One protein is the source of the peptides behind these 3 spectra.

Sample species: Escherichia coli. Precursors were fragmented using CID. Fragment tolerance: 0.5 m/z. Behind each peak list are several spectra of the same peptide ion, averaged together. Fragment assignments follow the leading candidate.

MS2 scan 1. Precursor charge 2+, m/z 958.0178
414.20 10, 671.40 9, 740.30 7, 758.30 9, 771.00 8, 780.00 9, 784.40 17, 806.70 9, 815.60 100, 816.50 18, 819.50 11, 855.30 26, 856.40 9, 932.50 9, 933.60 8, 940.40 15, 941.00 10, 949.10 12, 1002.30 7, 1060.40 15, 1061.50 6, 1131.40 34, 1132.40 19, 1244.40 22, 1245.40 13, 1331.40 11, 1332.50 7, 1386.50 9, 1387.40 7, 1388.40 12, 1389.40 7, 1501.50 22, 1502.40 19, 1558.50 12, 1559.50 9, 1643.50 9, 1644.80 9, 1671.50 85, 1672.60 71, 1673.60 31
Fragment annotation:
y4: 414.20
y7: 671.40
b7: 740.30
y14^2: 758.30
b15^2: 780.00
y8: 784.40
y15^2: 815.60
b8: 855.30
b8 13C: 856.40
prec-H2O^2: 949.10
b9: 1002.30
y10: 1060.40
y10 13C: 1061.50
b10: 1131.40
b10 13C: 1132.40
b11: 1244.40
b11 13C: 1245.40
b12 or y12: 1331.40
b13: 1388.40
b13 13C: 1389.40
b14: 1501.50
b14 13C: 1502.40
b15: 1558.50
b15 13C: 1559.50
b16: 1671.50
b16 13C: 1672.60
Candidate: AVDNALRDFELSGIGLPK (99%)

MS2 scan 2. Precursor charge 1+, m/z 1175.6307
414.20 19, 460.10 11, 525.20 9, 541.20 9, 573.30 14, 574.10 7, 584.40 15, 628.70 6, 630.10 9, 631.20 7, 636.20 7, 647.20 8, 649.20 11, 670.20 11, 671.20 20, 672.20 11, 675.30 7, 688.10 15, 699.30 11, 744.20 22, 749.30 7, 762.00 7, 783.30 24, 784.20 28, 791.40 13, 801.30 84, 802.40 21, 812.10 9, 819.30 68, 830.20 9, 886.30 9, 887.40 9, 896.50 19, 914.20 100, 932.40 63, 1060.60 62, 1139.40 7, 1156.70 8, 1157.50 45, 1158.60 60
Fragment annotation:
y4: 414.20
y6: 584.40
b6: 649.20
b7-H2O: 744.20
a8: 791.40
b8-H2O: 801.30
b8-H2O 13C: 802.40
b8: 819.30
b9: 932.40
y10: 1060.60
prec-H2O: 1157.50
prec-NH3: 1158.60
Candidate: DFELSGIGLPK (99%)

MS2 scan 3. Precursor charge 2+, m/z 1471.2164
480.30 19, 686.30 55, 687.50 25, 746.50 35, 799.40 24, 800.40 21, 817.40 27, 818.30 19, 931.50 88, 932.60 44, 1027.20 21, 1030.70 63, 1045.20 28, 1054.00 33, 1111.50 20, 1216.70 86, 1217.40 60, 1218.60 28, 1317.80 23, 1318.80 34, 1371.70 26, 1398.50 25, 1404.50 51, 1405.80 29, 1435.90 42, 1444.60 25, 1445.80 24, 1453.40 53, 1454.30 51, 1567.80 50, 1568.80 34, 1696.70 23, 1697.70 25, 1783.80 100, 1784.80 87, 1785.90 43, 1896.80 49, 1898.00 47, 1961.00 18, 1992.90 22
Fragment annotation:
y4: 480.30
y6: 746.50
b7-H2O: 817.40
y8: 931.50
y9: 1030.70
y18^2: 1054.00
y10: 1216.70
y11: 1317.80
y12: 1404.50
y13: 1567.80
y13 13C: 1568.80
y14: 1696.70
y14 13C: 1697.70
y15: 1783.80
y15 13C: 1784.80
y16: 1896.80
y16 13C: 1898.00
b17-H2O: 1992.90
Candidate: EAYEQTLPLLSEYSTWVGQHEGLYK (99%)

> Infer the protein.
Oligopeptidase A (prlC, P27298).

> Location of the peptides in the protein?
EAYEQTLPLLSEYSTWVGQHEGLYK (84-108), AVDNALRDFELSGIGLPK (129-146), DFELSGIGLPK (136-146).

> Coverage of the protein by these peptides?
6% (43 of 680 residues).